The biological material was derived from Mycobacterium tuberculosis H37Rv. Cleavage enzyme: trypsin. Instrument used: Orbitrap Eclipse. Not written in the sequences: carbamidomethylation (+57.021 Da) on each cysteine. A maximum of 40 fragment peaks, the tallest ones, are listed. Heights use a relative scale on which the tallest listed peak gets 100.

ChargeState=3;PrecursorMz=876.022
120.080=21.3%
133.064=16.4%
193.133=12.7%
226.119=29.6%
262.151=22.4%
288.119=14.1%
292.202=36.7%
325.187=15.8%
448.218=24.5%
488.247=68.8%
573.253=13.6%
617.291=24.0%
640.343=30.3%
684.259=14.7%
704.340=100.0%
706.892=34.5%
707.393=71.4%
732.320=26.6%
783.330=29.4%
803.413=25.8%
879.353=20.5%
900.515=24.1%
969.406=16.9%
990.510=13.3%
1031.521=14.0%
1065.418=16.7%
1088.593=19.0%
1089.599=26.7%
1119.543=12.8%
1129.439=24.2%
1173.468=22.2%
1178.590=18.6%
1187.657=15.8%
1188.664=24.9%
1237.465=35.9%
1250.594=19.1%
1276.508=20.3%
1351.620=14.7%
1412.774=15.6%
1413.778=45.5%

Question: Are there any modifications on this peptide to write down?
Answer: Yes. Present: oxidation on M16.

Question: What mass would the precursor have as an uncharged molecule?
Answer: 2625.044 Da. Working: subtract the proton mass 1.00728 from the m/z, then multiply by 3.

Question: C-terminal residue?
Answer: R = arginine.

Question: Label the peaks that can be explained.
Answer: 488.247 y4, 1237.465 y11, 783.330 b7, 732.320 y6, 1129.439 b9, 617.291 y5, 262.151 y2, 1173.468 y11-CH4SO, 120.080 imm F, 879.353 y7, 1276.508 b10, 969.406 b8, 1065.418 y9, 684.259 b6

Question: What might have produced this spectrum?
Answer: DTSDQHVWCFLGDGEM(+15.99)DEPESR (prob. 0.99)
Probably mixed in: DVSEAAFDLVPNQAM(+15.99)K, charge 2, m/z 875.92; its peaks: 573.253 b6, 704.340 y6, 803.413 y7, 1031.521 y9, 1178.590 y10